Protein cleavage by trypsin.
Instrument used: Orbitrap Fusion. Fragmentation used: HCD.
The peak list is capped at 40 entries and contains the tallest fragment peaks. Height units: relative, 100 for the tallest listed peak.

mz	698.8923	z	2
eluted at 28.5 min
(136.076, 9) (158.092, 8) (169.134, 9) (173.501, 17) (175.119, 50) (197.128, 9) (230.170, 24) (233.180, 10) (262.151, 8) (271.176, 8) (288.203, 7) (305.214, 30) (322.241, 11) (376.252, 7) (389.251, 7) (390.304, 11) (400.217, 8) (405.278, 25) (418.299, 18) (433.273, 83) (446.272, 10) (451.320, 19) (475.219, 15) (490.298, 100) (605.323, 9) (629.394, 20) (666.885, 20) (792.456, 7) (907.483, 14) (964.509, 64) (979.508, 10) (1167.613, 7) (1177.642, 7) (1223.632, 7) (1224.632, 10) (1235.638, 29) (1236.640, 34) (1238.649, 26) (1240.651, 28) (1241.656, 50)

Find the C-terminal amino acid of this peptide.
The residue is arginine (R).

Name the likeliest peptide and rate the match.
- (tmtpro)-QPVYDTTIR - 0.99

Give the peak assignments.
y4 (490.298), b1 (433.273), y8 (964.509), y1 (175.119), cleaved tag (305.214), a1 (405.278), b3 (629.394), internal PVYD (475.219), b5 (907.483), internal PV-CO (169.134), immonium Y (136.076), internal PV (197.128), y5 (605.323), y1-NH3 (158.092), y2-NH3 (271.176), b4 (792.456), y3 (389.251), y2 (288.203)

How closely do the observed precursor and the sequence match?
m/z (calc) = 698.8914; error = +1.3 ppm.